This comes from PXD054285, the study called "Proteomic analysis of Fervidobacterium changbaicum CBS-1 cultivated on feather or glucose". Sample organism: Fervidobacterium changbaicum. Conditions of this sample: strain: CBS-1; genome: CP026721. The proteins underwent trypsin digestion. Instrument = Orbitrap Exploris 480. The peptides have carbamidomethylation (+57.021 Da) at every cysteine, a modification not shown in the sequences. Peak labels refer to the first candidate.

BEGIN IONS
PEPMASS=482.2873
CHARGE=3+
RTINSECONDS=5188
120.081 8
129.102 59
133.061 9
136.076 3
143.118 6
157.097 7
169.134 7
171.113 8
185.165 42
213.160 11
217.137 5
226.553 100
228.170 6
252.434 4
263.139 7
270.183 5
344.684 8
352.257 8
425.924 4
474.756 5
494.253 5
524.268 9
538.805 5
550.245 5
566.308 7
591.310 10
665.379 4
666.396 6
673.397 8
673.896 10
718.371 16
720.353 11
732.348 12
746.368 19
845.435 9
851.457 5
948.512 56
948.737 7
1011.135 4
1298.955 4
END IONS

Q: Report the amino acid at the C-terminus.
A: Phenylalanine, symbol F.

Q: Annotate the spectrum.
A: 263.139 = y2, 566.308 = y4, 665.379 = y5, 851.457 = y6, 948.512 = y7, 474.756 = y7 2+, 538.805 = y8 2+, 673.397 = y11 2+, 157.097 = b2, 270.183 = b3, 129.102 = a2, 120.081 = Imm-F, 673.896 = y11 2+ M+1

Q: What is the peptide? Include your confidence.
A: VGLVKPWVFRPF
Reliability: near certain, 99%